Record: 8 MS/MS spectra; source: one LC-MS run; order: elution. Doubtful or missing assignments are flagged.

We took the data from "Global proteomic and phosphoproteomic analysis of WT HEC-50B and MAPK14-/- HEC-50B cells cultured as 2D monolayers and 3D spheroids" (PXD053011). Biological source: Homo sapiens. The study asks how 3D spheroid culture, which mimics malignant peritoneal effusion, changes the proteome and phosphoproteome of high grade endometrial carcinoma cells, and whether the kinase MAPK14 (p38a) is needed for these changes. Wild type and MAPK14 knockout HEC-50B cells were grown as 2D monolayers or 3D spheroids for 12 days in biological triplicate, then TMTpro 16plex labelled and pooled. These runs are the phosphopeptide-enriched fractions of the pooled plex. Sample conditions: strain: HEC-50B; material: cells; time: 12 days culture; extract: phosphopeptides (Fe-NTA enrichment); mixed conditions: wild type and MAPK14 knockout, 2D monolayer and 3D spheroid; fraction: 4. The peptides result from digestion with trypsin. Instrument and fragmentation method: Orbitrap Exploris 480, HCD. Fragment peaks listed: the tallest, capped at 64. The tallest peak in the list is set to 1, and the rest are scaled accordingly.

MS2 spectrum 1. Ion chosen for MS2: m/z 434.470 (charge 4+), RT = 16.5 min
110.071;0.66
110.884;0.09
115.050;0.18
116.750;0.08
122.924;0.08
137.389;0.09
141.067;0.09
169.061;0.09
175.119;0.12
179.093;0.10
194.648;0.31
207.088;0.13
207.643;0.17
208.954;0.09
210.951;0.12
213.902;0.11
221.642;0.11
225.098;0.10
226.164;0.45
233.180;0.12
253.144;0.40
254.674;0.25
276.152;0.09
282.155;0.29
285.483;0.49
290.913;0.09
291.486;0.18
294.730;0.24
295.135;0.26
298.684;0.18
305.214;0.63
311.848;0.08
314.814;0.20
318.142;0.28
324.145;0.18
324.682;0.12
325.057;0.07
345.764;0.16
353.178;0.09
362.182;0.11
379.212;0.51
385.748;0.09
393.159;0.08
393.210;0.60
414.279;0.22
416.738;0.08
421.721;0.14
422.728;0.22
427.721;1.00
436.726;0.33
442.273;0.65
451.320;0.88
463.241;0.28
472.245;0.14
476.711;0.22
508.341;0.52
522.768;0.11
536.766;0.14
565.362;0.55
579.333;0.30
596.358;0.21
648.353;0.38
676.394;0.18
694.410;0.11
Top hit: (+304.21)-HHS(+79.97)HSAEGGK(+304.21)
Confidence: 98%
Formula: C58[13C]14H114N19[15N]4O24P
Observed mass: 1733.851 Da
Interpreted peaks:
- 451.320: y1
- 110.071: Imm-H
- 442.273: b1
- 305.214: cleaved tag
- 393.210: b4-H3PO4²⁺
- 565.362: y3
- 508.341: y2
- 226.164: y1²⁺
- 648.353: b3-H3PO4
- 436.726: b5-H3PO4²⁺
- 579.333: b2
- 295.135: b4³⁺
- 254.674: y2²⁺
- 414.279: a1
- 476.711: b5-H2O²⁺
- 324.145: b5³⁺
- 676.394: y4-H2O
- 115.050: internal-GG
- 472.245: b6-H3PO4²⁺
- 536.766: b7-H3PO4²⁺
- 207.088: internal-HS-H2O
- 324.682: b3-H3PO4²⁺
- 694.410: y4
- 221.642: b1²⁺
- 225.098: internal-HS

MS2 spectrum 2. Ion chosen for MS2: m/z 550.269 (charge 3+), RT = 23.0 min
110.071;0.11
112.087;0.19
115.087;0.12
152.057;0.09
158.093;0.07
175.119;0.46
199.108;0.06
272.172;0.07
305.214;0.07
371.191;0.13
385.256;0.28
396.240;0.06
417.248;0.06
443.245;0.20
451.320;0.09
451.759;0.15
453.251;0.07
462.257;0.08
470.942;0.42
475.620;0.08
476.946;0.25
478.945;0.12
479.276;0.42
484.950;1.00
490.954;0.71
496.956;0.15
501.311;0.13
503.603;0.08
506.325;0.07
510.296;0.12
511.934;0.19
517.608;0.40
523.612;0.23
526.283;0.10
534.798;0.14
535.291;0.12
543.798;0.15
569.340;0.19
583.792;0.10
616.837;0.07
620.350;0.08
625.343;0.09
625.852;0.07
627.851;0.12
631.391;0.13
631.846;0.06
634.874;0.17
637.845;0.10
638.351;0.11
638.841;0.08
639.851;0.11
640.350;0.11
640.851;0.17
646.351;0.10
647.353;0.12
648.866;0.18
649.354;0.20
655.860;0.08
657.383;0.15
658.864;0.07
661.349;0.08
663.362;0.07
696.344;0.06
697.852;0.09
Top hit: (+304.21)-S(+79.97)RERS(+79.97)PSPLR
Confidence: 45%
Next best: (+304.21)-SRERS(+79.97)PS(+79.97)PLR [35%]; (+304.21)-S(+79.97)RERSPS(+79.97)PLR [20%]
Same sequence; the site is what is uncertain.
Observed mass: 1647.785 Da
Interpreted peaks, assuming the first:
- 175.119: y1
- 517.608: precursor-H3PO4³⁺
- 385.256: y3
- 112.087: Imm-R-NH3
- 569.340: y5
- 638.351: y6-H3PO4
- 583.792: b7-H3PO4²⁺
- 462.257: y8-H3PO4²⁺
- 305.214: cleaved tag
- 158.093: y1-NH3

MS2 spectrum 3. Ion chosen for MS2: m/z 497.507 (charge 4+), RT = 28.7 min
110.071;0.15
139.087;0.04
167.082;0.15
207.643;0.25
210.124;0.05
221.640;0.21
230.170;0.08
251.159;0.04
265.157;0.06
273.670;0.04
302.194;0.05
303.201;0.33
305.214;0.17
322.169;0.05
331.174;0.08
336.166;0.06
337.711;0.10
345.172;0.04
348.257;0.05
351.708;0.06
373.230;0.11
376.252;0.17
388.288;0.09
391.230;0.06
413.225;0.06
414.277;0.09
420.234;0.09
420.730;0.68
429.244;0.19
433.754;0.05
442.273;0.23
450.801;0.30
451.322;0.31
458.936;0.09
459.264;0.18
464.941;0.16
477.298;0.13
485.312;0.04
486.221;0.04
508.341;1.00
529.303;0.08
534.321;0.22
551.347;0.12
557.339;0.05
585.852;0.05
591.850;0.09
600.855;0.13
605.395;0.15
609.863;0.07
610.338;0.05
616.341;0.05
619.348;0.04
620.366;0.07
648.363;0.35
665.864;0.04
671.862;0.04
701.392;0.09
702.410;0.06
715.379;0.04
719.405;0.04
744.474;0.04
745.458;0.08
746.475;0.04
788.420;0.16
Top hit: (+304.21)-HSC(+57.02)SGSS(+79.97)PPRVK(+304.21)
Confidence: 95%
Formula: C68[13C]14H138N21[15N]4O27PS
Observed mass: 1985.999 Da
Interpreted peaks:
- 451.322: y1
- 450.801: y5²⁺
- 442.273: b1
- 221.640: b1²⁺
- 305.214: cleaved tag
- 110.071: Imm-H
- 600.855: y9-H3PO4²⁺
- 414.277: a1
- 529.303: b2
- 265.157: b2²⁺
- 336.166: b3-H2O²⁺
- 557.339: y8-H3PO4²⁺
- 345.172: b3²⁺
- 485.312: y6-H3PO4²⁺

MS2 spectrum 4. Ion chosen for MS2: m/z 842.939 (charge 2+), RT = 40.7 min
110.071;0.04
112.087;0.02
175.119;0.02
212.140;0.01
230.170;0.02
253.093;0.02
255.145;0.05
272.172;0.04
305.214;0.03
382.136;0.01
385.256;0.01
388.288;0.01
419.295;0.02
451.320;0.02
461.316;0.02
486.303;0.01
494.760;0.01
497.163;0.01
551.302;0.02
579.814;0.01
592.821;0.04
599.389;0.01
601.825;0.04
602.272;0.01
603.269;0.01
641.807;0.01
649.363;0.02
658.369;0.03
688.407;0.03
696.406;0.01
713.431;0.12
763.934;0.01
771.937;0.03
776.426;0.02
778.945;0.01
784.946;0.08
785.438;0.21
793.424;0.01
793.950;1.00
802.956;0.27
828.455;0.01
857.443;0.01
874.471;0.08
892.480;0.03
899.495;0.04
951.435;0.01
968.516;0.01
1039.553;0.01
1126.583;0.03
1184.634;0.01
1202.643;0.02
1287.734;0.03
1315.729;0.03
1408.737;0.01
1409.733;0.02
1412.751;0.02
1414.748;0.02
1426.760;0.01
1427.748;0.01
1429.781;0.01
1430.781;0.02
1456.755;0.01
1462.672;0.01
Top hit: (+304.21)-RSAS(+79.97)ADNLTLPR
Confidence: 95%
Formula: C61[13C]7H119N20[15N]2O25P
Observed mass: 1683.863 Da
Interpreted peaks:
- 793.950: precursor-H3PO4²⁺
- 713.431: y6
- 874.471: b6-H3PO4
- 255.145: y2-NH3
- 272.172: y2
- 601.825: b9-H3PO4²⁺
- 899.495: y8
- 1126.583: y11-H3PO4
- 688.407: b4-H3PO4
- 658.369: b10-H3PO4²⁺
- 1315.729: b10-H3PO4
- 305.214: cleaved tag
- 175.119: y1
- 461.316: b1
- 1202.643: b9-H3PO4
- 112.087: Imm-R-NH3
- 551.302: b8-H3PO4²⁺
- 1039.553: y10-H3PO4
- 385.256: y3
- 641.807: b9-H2O²⁺
- 828.455: y7
- 968.516: y9-H3PO4
- 486.303: y4
- 494.760: b7-H3PO4²⁺
- 696.406: y6-NH3
- 599.389: y5

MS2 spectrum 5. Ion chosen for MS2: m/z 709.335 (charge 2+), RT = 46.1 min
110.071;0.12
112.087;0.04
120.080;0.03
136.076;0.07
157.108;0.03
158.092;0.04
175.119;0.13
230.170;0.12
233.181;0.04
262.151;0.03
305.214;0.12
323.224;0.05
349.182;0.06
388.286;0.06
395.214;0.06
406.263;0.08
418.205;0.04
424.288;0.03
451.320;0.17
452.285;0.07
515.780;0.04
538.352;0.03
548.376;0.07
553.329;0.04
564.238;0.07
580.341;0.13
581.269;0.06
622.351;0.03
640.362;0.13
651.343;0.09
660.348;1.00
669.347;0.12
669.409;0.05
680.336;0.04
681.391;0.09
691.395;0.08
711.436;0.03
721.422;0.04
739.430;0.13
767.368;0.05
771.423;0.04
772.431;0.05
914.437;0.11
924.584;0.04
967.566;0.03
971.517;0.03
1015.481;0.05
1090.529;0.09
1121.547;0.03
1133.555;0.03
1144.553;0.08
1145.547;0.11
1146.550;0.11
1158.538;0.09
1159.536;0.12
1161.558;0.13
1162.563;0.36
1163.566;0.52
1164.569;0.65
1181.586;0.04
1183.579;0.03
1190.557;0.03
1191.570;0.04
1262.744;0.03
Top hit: (+304.21)-TFSVYS(+79.97)SSR
Confidence: 98%
Formula: C53[13C]7H94N13[15N]2O22P
Observed mass: 1416.655 Da
Interpreted peaks:
- 660.348: precursor-H3PO4²⁺
- 175.119: y1
- 739.430: b4
- 640.362: b3
- 305.214: cleaved tag
- 914.437: y8-H3PO4
- 406.263: b1
- 136.076: Imm-Y
- 349.182: y3
- 581.269: y5-H3PO4
- 767.368: y7-H3PO4
- 158.092: y1-NH3
- 553.329: b2
- 112.087: Imm-R-NH3
- 721.422: b4-H2O
- 418.205: y4-H3PO4
- 680.336: y6-H3PO4
- 711.436: a4
- 120.080: Imm-F
- 622.351: b3-H2O
- 262.151: y2
- 971.517: b6-H3PO4
- 157.108: y1-H2O

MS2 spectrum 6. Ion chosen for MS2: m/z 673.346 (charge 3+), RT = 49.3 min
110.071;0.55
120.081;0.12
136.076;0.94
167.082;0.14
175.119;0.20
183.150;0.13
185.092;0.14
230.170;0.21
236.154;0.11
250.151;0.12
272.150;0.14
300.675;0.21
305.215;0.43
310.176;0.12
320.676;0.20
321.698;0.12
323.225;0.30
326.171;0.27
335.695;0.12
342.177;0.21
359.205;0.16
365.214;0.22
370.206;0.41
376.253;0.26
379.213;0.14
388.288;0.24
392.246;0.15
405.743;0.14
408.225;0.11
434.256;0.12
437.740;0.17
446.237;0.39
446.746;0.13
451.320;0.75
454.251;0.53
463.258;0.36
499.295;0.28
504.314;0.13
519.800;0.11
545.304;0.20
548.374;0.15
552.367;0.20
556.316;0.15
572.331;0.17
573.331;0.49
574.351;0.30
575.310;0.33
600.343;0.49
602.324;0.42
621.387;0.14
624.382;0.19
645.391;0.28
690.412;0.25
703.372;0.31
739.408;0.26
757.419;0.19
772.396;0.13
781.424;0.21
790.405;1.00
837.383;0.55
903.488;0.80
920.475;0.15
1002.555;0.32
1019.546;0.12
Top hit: (+304.21)-GHTPLDLTC(+57.02)S(+79.97)TK(+304.21)
Confidence: 95%
Formula: C71[13C]14H143N18[15N]4O29PS
Observed mass: 2017.016 Da
Interpreted peaks:
- 451.320: y1
- 110.071: Imm-H
- 454.251: b6-H2O²⁺
- 600.343: b3
- 305.215: cleaved tag
- 463.258: b6²⁺
- 499.295: b2
- 326.171: internal-PLD
- 781.424: y4-H3PO4
- 300.675: b3²⁺
- 552.367: y2
- 621.387: y3-H3PO4
- 405.743: b5²⁺
- 250.151: b2²⁺
- 519.800: b7²⁺

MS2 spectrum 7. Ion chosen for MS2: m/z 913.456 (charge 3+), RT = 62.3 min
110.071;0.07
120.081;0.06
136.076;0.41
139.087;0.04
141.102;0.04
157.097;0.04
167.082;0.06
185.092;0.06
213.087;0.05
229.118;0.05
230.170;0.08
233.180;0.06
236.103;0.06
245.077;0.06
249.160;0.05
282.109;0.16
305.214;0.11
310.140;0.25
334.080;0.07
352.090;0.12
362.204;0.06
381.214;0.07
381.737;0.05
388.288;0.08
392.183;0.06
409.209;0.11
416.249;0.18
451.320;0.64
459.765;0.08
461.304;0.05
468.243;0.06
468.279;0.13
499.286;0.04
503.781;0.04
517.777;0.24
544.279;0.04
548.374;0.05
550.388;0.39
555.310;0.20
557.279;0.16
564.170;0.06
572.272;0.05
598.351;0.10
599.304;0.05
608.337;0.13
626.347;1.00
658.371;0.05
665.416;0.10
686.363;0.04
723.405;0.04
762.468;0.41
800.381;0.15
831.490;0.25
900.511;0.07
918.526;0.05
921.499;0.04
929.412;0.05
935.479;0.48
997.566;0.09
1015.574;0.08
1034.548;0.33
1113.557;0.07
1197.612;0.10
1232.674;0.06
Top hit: (+304.21)-YSAPPDVYLDEAPSS(+79.97)PDVK(+304.21)
Confidence: 98%
Formula: C108[13C]14H187N22[15N]4O42P
Observed mass: 2737.346 Da
Interpreted peaks:
- 626.347: b3
- 451.320: y1
- 935.479: b6
- 762.468: y4
- 136.076: Imm-Y
- 550.388: y2
- 1034.548: b7
- 310.140: internal-PPD
- 831.490: y5-H3PO4
- 555.310: b2
- 416.249: y5-H3PO4²⁺
- 557.279: y7²⁺
- 608.337: b3-H2O
- 468.279: b1
- 352.090: internal-PSS(+79.97)
- 409.209: internal-PPDV
- 305.214: cleaved tag
- 665.416: y3
- 1197.612: b8
- 598.351: a3
- 1015.574: y7-H3PO4
- 459.765: y6-H3PO4²⁺
- 334.080: internal-PSS(+79.97)-H2O
- 1113.557: y7
- 564.170: internal-PSS(+79.97)PD
- 167.082: internal-PS-H2O
- 392.183: internal-YLD
- 185.092: internal-PS
- 245.077: internal-DE
- 572.272: internal-PPDVY
- 381.737: y4²⁺
- 918.526: y6-H3PO4
- 229.118: internal-LD
- 213.087: internal-PD
- 723.405: b4
- 157.097: internal-PS-CO

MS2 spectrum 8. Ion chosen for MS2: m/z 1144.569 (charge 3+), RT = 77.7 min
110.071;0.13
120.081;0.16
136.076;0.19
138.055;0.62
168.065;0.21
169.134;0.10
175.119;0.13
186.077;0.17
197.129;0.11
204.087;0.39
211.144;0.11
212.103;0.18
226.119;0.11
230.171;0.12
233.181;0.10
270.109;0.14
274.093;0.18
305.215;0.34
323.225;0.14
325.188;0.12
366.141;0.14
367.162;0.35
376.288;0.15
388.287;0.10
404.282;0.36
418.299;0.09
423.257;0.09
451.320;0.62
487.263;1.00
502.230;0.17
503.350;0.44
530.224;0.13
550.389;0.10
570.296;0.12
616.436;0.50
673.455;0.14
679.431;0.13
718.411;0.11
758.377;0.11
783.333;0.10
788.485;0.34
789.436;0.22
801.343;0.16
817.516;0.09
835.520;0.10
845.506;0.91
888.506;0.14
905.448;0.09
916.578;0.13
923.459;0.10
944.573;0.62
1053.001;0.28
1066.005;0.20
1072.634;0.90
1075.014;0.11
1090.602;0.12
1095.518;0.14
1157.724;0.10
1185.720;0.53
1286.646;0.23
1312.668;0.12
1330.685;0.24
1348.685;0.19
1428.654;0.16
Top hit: (+304.21)-VVLGDGVQLPPGDYSTTPGGTLFSTT(+79.97)PGGTR
Confidence: 80%
Next best: (+304.21)-VVLGDGVQLPPGDYSTTPGGTLFS(+79.97)TTPGGTR [5%]
Same sequence; the site is what is uncertain.
Observed mass: 3430.685 Da
Interpreted peaks, assuming the first:
- 487.263: y5
- 845.506: b6
- 1072.634: b8
- 944.573: b7
- 1185.720: b9
- 616.436: b3
- 503.350: b2
- 404.282: b1
- 367.162: internal-PPGD
- 305.215: cleaved tag
- 788.485: b5
- 1330.685: y14-H3PO4
- 136.076: Imm-Y
- 212.103: internal-PGG
- 1428.654: y14
- 120.081: Imm-F
- 376.288: a1
- 673.455: b4
- 270.109: internal-PGD
- 916.578: a7
- 530.224: internal-PPGDY
- 175.119: y1
- 570.296: y6-H3PO4
- 1075.014: y22-H3PO4²⁺
- 758.377: y8-H3PO4
- 211.144: internal-LP
- 1157.724: a9
- 905.448: y9-H3PO4
- 817.516: a6